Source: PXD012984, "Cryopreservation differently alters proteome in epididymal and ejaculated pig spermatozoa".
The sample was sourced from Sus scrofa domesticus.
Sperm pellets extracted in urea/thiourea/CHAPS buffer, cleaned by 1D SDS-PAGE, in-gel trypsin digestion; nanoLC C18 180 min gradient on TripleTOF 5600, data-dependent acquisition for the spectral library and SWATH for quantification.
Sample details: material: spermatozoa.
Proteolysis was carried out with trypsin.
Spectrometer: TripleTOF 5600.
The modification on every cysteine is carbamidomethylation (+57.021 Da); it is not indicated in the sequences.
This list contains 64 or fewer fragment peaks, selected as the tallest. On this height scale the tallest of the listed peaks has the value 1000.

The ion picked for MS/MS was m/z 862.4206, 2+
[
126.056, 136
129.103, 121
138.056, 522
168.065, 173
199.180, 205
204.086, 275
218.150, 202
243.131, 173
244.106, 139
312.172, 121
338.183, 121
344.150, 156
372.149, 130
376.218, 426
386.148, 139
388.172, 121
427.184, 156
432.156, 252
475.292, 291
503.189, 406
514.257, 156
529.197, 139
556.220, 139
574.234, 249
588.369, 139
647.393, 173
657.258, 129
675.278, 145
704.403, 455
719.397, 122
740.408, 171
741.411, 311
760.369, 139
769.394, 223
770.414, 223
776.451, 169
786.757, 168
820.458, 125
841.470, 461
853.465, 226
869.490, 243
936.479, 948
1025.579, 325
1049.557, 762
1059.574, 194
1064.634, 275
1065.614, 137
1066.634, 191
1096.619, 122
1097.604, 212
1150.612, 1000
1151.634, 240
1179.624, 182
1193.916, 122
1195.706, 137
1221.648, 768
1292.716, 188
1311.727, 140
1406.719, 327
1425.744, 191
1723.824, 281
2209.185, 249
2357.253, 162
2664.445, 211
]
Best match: ADMGGAATICSTIVSAAK
ID confidence: 0.99
PTMs: only the fixed ones
Monoisotopic mass: 1722.8281 Da
Precursor error: -0.8 ppm
Cleavages seen: 12 of 17
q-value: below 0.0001
Measured neutral mass: 1722.827 Da
Order taken from the database: A1-D2, S11-T12, S15-A16, A17-K18
Identified fragments: [(129.103, "y1-H2O+"), (218.150, "y2+"), (376.218, "y4+"), (432.156, "b5+"), (475.292, "y5+"), (503.189, "b6+"), (556.220, "b7-H2O+"), (574.234, "b7+"), (588.369, "y6+"), (657.258, "b8-H2O+"), (675.278, "b8+"), (769.394, "y16++"), (776.451, "y8+"), (936.479, "y9+"), (1049.557, "y10+"), (1150.612, "y11+"), (1221.648, "y12+"), (1406.719, "y15+"), (1723.824, "prec+")]